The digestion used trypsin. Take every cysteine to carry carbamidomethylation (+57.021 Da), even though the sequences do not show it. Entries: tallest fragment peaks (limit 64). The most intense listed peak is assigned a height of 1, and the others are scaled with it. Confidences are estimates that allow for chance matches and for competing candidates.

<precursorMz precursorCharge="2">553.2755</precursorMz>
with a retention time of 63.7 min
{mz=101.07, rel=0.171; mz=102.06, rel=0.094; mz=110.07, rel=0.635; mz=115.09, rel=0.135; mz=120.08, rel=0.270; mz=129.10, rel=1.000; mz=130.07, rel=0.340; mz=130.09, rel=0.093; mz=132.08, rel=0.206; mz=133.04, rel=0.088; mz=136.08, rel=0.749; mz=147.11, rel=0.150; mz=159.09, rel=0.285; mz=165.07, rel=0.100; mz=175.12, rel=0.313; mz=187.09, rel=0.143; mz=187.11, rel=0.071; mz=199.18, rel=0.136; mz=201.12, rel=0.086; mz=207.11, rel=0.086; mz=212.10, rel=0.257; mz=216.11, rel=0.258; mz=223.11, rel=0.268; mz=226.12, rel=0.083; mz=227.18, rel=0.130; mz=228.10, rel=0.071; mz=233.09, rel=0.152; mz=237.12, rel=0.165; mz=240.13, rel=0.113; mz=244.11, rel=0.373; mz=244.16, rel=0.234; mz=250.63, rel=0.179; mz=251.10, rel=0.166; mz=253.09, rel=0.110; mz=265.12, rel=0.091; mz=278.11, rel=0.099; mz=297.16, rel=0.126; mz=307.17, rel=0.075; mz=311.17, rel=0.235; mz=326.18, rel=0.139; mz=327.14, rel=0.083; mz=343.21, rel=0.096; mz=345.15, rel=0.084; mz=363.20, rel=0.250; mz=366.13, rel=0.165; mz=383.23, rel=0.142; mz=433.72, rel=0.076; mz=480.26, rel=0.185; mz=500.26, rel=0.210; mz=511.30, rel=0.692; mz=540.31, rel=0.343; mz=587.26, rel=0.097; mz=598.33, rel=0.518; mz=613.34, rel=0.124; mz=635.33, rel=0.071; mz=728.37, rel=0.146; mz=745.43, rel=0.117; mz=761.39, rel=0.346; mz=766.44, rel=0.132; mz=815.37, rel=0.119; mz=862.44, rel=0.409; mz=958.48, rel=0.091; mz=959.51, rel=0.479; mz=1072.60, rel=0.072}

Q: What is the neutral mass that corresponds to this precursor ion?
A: Using (m/z − 1.00728) × 2, the mass is 1104.536 Da.

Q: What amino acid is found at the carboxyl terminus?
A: R (arginine).

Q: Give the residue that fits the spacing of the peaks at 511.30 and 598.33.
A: The match is serine (S): gap 87.03, residue mass 87.03.

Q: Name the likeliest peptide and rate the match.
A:
  GWTYSPAPAR: almost certain

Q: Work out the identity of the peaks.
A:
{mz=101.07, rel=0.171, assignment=n/a; mz=102.06, rel=0.094, assignment=n/a; mz=110.07, rel=0.635, assignment=n/a; mz=115.09, rel=0.135, assignment=n/a; mz=120.08, rel=0.270, assignment=n/a; mz=129.10, rel=1.000, assignment=n/a; mz=130.07, rel=0.340, assignment=n/a; mz=130.09, rel=0.093, assignment=n/a; mz=132.08, rel=0.206, assignment=n/a; mz=133.04, rel=0.088, assignment=n/a; mz=136.08, rel=0.749, assignment=immonium Y; mz=147.11, rel=0.150, assignment=n/a; mz=159.09, rel=0.285, assignment=immonium W; mz=165.07, rel=0.100, assignment=n/a; mz=175.12, rel=0.313, assignment=y1+; mz=187.09, rel=0.143, assignment=n/a; mz=187.11, rel=0.071, assignment=n/a; mz=199.18, rel=0.136, assignment=n/a; mz=201.12, rel=0.086, assignment=n/a; mz=207.11, rel=0.086, assignment=n/a; mz=212.10, rel=0.257, assignment=n/a; mz=216.11, rel=0.258, assignment=a2+; mz=223.11, rel=0.268, assignment=n/a; mz=226.12, rel=0.083, assignment=n/a; mz=227.18, rel=0.130, assignment=n/a; mz=228.10, rel=0.071, assignment=n/a; mz=233.09, rel=0.152, assignment=n/a; mz=237.12, rel=0.165, assignment=n/a; mz=240.13, rel=0.113, assignment=int. APA; mz=244.11, rel=0.373, assignment=b2+; mz=244.16, rel=0.234, assignment=n/a; mz=250.63, rel=0.179, assignment=n/a; mz=251.10, rel=0.166, assignment=n/a; mz=253.09, rel=0.110, assignment=n/a; mz=265.12, rel=0.091, assignment=n/a; mz=278.11, rel=0.099, assignment=n/a; mz=297.16, rel=0.126, assignment=n/a; mz=307.17, rel=0.075, assignment=n/a; mz=311.17, rel=0.235, assignment=n/a; mz=326.18, rel=0.139, assignment=y3-NH3+; mz=327.14, rel=0.083, assignment=b3-H2O+; mz=343.21, rel=0.096, assignment=y3+; mz=345.15, rel=0.084, assignment=b3+; mz=363.20, rel=0.250, assignment=n/a; mz=366.13, rel=0.165, assignment=n/a; mz=383.23, rel=0.142, assignment=n/a; mz=433.72, rel=0.076, assignment=n/a; mz=480.26, rel=0.185, assignment=n/a; mz=500.26, rel=0.210, assignment=n/a; mz=511.30, rel=0.692, assignment=y5+; mz=540.31, rel=0.343, assignment=n/a; mz=587.26, rel=0.097, assignment=n/a; mz=598.33, rel=0.518, assignment=y6+; mz=613.34, rel=0.124, assignment=n/a; mz=635.33, rel=0.071, assignment=n/a; mz=728.37, rel=0.146, assignment=n/a; mz=745.43, rel=0.117, assignment=n/a; mz=761.39, rel=0.346, assignment=y7+; mz=766.44, rel=0.132, assignment=n/a; mz=815.37, rel=0.119, assignment=n/a; mz=862.44, rel=0.409, assignment=y8+; mz=958.48, rel=0.091, assignment=n/a; mz=959.51, rel=0.479, assignment=n/a; mz=1072.60, rel=0.072, assignment=n/a}